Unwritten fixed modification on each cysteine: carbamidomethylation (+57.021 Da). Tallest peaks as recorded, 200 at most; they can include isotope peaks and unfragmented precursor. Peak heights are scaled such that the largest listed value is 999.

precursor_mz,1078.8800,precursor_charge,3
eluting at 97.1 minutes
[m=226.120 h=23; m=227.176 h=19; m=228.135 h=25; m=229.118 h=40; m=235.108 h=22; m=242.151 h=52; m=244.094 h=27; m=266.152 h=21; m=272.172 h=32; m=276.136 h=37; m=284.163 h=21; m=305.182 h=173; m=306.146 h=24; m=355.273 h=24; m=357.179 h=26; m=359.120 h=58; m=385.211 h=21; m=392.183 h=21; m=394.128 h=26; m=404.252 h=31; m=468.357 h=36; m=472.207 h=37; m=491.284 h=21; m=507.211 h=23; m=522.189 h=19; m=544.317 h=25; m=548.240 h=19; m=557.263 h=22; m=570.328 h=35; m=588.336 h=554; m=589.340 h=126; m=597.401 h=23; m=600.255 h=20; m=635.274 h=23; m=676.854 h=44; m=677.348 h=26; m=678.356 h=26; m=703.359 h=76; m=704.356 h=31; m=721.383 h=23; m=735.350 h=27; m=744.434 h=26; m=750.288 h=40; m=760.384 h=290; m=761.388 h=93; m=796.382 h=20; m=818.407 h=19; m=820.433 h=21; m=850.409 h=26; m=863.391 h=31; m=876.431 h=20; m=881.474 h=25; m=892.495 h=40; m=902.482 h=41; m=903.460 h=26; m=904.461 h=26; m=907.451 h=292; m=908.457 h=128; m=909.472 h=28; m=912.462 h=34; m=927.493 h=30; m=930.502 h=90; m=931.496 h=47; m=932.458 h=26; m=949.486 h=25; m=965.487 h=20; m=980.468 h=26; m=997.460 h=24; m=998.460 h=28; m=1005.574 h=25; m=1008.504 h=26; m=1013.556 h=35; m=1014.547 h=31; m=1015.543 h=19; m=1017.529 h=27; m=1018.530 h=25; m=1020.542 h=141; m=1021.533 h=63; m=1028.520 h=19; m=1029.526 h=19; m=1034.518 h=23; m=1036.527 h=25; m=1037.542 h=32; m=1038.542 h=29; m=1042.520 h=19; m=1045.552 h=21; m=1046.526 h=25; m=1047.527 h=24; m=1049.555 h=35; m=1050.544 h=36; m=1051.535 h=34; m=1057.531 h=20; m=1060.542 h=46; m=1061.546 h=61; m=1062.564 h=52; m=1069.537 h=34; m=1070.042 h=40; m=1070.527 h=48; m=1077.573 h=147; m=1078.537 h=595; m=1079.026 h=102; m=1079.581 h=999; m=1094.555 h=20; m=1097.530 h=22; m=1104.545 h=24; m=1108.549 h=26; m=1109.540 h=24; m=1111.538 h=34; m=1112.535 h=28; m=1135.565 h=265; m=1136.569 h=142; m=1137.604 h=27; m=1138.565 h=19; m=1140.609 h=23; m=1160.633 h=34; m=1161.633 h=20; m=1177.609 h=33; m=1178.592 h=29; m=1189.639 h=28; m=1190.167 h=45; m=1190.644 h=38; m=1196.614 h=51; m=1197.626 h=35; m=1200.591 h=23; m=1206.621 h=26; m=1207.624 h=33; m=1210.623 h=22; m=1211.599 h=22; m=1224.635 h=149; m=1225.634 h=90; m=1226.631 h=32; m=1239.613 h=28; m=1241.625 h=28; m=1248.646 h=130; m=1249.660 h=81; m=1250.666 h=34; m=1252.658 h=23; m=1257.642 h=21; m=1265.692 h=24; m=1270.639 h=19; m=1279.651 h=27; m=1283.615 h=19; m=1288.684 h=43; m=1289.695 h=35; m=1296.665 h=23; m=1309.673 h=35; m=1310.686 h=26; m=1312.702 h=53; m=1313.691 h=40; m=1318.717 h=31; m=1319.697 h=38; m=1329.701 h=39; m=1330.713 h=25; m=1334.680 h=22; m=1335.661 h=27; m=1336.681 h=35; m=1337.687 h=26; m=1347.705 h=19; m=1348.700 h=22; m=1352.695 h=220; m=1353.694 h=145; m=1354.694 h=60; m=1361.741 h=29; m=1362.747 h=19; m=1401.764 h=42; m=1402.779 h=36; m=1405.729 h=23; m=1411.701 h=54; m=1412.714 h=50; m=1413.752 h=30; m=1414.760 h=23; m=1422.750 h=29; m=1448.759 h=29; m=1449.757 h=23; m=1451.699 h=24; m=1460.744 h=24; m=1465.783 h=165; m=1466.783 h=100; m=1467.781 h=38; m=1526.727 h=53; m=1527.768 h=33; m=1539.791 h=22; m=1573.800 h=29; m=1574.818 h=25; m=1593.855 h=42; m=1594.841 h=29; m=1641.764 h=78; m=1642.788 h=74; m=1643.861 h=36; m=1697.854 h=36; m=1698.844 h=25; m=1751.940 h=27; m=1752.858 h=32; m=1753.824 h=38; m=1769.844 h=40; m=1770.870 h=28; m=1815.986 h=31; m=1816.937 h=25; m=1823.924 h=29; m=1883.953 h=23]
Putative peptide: KILLEM(ox)GEFFQIQDDYLDLFGDPSVTGK
P(correct): 0.90
Lower-ranked matches: n/a
PTMs: oxidation on M6
Molecular formula: C148H224N32O47S
Error: +10.5 ppm
Explained intensity: 49%
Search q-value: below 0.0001
Protein match: Farnesyl pyrophosphate synthase (FDPS, P14324)
Measured neutral mass: 3233.618 Da
Fragment ions:
227.176 → internal-IL
229.118 → internal-LD
242.151 → internal-QI
244.094 → internal-QD
266.152 → internal-PSV-H2O
276.136 → internal-FQ
284.163 → internal-PSV
305.182 → y3
355.273 → b3
357.179 → internal-IQD
359.120 → internal-QDD
385.211 → internal-PSVT
392.183 → internal-DYL
394.128 → internal-DDY
404.252 → y4
468.357 → b4
472.207 → internal-IQDD
491.284 → y5
507.211 → internal-DDYL
570.328 → y6-H2O
588.336 → y6
589.340 → y6 isotope
597.401 → b5
676.854 → b11++
703.359 → y7
744.434 → b6
760.384 → y8
761.388 → y8 isotope
903.460 → b15-H2O++
907.451 → y9
908.457 → y9 isotope
912.462 → b15++
930.502 → b8
997.460 → y18-NH3++
1020.542 → y10
1050.544 → b17++
1057.531 → precursor-CH4SO+++
1060.542 → b9-NH3
1061.546 → b9-NH3 isotope
1070.527 → y19-H2O++
1135.565 → y11
1136.569 → y11 isotope
1160.633 → b10-CH4SO
1161.633 → b10-CH4SO isotope
1206.621 → b10-H2O
1207.624 → b10-NH3
1224.635 → b10
1225.634 → b10 isotope
1226.631 → b10 2nd isotope
1248.646 → y12
1249.660 → y12 isotope
1250.666 → y12 2nd isotope
1257.642 → b21-H2O++
1334.680 → b11-H2O
1335.661 → b11-NH3
1352.695 → b11
1353.694 → b11 isotope
1354.694 → b11 2nd isotope
1411.701 → y13
1412.714 → y13 isotope
1448.759 → b12-NH3
1449.757 → b12-NH3 isotope
1465.783 → b12
1466.783 → b12 isotope
1467.781 → b12 2nd isotope
1526.727 → y14
1593.855 → b13
1641.764 → y15
1769.844 → y16
1823.924 → b15

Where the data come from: Organism of origin: Homo sapiens. Whole-cell lysates of DIPG cells immunoprecipitated with anti-Flag affinity gel, eluates run on SDS-PAGE, Coomassie-stained bands excised, in-gel digested and analysed by LC-MS/MS on a Q Exactive HF; database search against human UniProt at 1% FDR. Experimental condition: material: anti-Flag immunoprecipitate from whole-cell lysate; extract: Flag affinity pull-down, SDS-PAGE gel bands. The sample was digested using trypsin. For these measurements the instrument was Q Exactive HF and fragmentation was done by HCD.